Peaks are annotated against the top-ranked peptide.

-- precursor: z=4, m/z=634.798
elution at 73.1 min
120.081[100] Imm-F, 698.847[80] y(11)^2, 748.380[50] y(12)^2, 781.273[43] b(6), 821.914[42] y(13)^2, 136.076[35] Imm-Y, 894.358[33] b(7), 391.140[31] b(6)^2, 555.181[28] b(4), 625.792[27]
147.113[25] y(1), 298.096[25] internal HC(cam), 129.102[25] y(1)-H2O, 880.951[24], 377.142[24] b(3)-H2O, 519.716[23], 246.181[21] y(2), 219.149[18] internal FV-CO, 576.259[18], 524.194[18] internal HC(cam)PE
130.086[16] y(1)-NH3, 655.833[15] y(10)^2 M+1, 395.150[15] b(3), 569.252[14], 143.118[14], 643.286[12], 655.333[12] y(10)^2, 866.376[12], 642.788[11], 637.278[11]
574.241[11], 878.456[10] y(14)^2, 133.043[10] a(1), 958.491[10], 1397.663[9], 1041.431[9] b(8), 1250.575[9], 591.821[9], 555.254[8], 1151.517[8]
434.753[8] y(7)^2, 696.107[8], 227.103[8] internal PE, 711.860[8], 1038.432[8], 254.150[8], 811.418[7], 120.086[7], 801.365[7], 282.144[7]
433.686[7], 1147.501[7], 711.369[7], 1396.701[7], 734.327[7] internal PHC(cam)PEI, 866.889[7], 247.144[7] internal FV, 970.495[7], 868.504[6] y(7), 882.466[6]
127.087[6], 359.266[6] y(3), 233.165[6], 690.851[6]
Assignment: C(cam)PHC(cam)PEIFVSYYDRSEHLVK, 99%
Mods: carbamidomethylation on C1 and carbamidomethylation on C4 | Monoisotopic mass: 2535.1675 Da | Explained intensity: 67% | Backbone bonds with an ion: 11 of 19 | Protein: Gastrula zinc finger protein xFG20-1-like isoform X2 (LOC113505463, A0A7E5WUL1) | Neutral mass: 2535.163 Da | Order not fixed by the main ion series: C1-H3, P5-E6, Y11-D13, R14-H17

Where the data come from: Derived from Trichoplusia ni. Conditions of this sample: strain: High Five cells; material: purified recombinant human UBR4/KCMF1/CALM1 complex with copurified insect proteins; extract: HisTrap affinity and size-exclusion purification. The protease here was trypsin. MS instrument: Orbitrap Exploris 480 | fragmentation: HCD.